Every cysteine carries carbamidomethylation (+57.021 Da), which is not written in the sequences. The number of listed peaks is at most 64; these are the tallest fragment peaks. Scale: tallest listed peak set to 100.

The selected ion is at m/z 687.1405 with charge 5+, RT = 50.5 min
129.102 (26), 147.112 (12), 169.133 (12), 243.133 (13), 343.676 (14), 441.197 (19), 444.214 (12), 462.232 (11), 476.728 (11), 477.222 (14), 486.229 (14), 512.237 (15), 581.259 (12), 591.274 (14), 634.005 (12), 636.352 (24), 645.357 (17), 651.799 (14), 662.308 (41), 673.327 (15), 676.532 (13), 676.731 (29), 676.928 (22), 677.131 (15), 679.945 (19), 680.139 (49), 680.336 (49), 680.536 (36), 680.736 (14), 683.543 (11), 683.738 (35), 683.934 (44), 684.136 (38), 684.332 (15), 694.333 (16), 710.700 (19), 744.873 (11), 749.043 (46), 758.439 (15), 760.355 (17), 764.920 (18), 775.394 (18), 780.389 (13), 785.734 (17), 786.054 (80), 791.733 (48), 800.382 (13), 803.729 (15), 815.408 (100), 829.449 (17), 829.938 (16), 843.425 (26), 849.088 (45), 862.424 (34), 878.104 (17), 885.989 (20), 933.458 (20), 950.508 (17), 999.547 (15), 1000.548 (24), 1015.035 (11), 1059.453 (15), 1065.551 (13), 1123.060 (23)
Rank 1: KKQGEDNSTAQDTEELEKEIREDLPVNTSK (99%)
Modified residues: none | Precursor error: -1.1 ppm | Intensity explained: 49% | Bonds covered: 17 of 29 | Source protein: Protein LYRIC (MTDH, Q86UE4) | Precursor neutral mass: 3430.666 Da
Fragment assignments:
ion	m/z
b2++	129.10
y1+	147.11
internal EL	243.13
b6++	343.68
b8++	444.21
b9-NH3++	486.23
y16+++	634.01
y11++	636.35
y6+	645.36
b12++	651.80
precursor-H2O^5	683.54
precursor-NH3^5	683.74
precursor-NH3^5 M+1	683.93
precursor-NH3^5 M+2	684.14
precursor-NH3^5 M+3	684.33
y18+++	710.70
y19+++	749.04
y7+	758.44
y13++	764.92
y20+++	791.73
b7+	800.38
y21+++	815.41
y14++	829.45
y22+++	849.09
y23+++	878.10
y15++	885.99
y16++	950.51
y17++	1015.04
y18++	1065.55
y19++	1123.06

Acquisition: Taxon: Homo sapiens. The protein sample was treated with trypsin for digestion. The spectra were recorded with HCD fragmentation.